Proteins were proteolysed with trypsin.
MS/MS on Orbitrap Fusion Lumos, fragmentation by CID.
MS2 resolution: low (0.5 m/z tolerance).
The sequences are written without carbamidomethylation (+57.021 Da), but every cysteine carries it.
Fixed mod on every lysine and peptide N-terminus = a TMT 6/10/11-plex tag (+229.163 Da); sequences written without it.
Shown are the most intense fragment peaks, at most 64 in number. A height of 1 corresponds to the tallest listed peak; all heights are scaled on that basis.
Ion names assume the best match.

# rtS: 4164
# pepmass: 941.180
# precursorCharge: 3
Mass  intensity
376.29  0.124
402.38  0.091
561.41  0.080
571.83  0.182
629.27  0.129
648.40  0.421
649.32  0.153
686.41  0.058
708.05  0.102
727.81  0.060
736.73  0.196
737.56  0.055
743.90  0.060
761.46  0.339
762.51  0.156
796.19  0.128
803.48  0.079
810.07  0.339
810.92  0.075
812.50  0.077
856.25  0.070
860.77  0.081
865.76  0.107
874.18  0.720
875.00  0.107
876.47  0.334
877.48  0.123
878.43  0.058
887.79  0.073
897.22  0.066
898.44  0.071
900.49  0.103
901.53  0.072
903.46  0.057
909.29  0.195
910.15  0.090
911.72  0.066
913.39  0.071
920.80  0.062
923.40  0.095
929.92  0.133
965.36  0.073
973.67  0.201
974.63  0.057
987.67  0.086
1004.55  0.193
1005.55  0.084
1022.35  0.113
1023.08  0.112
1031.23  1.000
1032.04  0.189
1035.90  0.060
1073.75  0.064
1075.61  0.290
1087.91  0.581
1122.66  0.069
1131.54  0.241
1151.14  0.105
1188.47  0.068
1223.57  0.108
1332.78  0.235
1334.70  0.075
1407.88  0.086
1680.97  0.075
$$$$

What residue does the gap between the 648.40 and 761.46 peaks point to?
Gap of 113.06 observed, consistent with residue mass 113.08 for leucine or isoleucine (L/I).

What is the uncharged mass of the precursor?
Computed: 2820.518 Da. Method: (m/z − 1.00728) × 3.

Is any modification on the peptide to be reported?
No modification to report.

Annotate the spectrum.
{"y1": 376.29, "b3²⁺": 402.38, "y3": 561.41, "b6²⁺": 571.83, "y4": 648.40, "y4 isotope": 649.32, "b9²⁺": 708.05, "b10²⁺": 736.73, "y5": 761.46, "y5 isotope": 762.51, "b3": 803.48, "b11²⁺": 810.07, "b12²⁺": 874.18, "y6": 876.47, "y6 isotope": 877.48, "b4 or b13-H2O²⁺": 900.49, "b14²⁺": 973.67, "y7": 1004.55, "y7 isotope": 1005.55, "b15²⁺": 1031.23, "y8": 1075.61, "b16²⁺": 1087.91, "b17²⁺": 1131.54, "b19²⁺": 1223.57, "y11": 1407.88}

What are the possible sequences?
  SEKPLENGTGFQAQDISGQK (confidence 99%)

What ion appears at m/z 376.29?
The ion observed at m/z 376.29 is y1. It represents the last residue (K), charge 1+.

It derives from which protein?
E3 SUMO-protein ligase RanBP2 (RANBP2, P49792), residues 1912 to 1931.